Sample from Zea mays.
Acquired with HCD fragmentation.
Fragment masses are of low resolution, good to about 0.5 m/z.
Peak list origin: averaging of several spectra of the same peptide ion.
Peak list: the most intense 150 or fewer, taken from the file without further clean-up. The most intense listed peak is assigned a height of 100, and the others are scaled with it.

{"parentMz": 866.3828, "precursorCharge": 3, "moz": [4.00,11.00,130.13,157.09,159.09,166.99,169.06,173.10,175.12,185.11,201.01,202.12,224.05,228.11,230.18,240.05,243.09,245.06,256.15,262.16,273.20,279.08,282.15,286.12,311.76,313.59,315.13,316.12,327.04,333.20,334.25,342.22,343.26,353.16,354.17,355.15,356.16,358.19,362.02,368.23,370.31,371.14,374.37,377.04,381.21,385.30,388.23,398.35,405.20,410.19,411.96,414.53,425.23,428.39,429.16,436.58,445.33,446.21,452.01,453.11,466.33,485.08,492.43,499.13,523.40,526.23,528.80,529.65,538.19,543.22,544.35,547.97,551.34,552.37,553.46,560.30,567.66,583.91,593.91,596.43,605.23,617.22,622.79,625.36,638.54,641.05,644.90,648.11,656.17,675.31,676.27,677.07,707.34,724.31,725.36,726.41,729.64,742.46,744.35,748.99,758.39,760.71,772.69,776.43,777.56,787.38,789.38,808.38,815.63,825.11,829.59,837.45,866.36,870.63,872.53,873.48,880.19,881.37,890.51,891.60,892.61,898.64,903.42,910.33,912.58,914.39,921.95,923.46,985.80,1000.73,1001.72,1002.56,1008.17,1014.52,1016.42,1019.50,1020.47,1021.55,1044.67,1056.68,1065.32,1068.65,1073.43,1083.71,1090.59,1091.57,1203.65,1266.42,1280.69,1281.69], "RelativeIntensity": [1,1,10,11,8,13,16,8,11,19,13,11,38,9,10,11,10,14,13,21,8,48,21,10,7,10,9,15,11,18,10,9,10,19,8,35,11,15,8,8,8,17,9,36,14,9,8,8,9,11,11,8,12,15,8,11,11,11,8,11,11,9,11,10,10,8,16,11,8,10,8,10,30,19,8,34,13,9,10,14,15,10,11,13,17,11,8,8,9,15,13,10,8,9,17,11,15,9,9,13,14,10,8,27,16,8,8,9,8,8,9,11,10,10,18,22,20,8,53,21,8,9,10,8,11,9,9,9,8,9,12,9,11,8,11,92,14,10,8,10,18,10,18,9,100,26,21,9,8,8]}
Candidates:
1. GS(+79.97)PMPVSSPW(+15.99)SGGALAENTDNIASR 55%
2. GS(+79.97)PM(+15.99)PVSSPWSGGALAENTDNIASR 40%
The site of the modification is ambiguous.
Peaks accounted for (first sequence):
  157.09 y1-H2O
  175.12 y1
  224.05 b3-H3PO4 or y4(2+)
  262.16 y2
  333.20 y3
  355.15 b4-H3PO4
  356.16 b4-H3PO4 13C
  446.21 y4
  453.11 b4
  551.34 b6-H3PO4
  560.30 y5
  675.31 y6
  725.36 b8-H3PO4
  758.39 y7-H2O
  776.43 y7
  777.56 y7 13C
  873.48 y8-NH3
  890.51 y8
  891.60 y8 13C
  1019.50 y9
  1020.47 y9 13C
  1090.59 y10
  1091.57 y10 13C
  1203.65 y11
  1266.42 b12